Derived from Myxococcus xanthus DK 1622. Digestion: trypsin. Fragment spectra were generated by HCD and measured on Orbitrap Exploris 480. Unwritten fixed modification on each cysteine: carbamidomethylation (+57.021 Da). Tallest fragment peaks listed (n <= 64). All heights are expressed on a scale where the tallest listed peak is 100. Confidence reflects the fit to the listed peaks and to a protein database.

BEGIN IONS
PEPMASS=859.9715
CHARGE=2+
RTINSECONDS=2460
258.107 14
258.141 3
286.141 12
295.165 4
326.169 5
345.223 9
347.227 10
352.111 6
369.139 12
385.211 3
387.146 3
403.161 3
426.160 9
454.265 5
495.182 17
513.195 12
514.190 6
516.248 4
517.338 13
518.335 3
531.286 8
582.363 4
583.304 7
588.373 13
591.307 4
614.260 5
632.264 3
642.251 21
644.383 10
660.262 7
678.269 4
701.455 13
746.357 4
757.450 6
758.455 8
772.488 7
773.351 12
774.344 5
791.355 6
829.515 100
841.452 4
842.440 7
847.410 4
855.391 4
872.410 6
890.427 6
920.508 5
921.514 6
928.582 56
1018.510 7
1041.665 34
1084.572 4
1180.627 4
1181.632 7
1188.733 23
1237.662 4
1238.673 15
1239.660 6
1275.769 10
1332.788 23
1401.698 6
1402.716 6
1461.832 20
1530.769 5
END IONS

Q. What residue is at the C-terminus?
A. K = lysine.

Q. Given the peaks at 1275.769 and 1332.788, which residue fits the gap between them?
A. The observed gap, 57.019, agrees with the residue mass of glycine (G), 57.021.

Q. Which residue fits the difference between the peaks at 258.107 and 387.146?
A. With a residue mass of 129.043, glutamate (E) matches the gap of 129.039.

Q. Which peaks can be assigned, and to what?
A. y3 +VTK 347.227; y5 +GL 517.338; y6 +A 588.373; y7 +L 701.455; y8 +A 772.488; y9 +G 829.515; y10 +V 928.582; y11 +L 1041.665; y12 +F 1188.733; y13 +S 1275.769; y14 +G 1332.788; y15 +E 1461.832; b2 +EQ 258.107; b3 +E 387.146; b6 +GSF 678.269; b7 +L 791.355; b8 +V 890.427; b3-18 369.139; b4-18 426.160; b5-18 513.195; b6-18 660.262; b7-18 773.351; b8-18 872.410

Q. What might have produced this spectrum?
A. EQEGSFLVGALAGLVTK
Estimated confidence: 99%
Competing matches: none found
Another precursor seems to contribute: AVDVYGEIAQQYGPYYLIADIGR [z=3] - b3 286.141; y3 345.223; b4 385.211; y5 531.286; y10 1180.627; y11 1237.662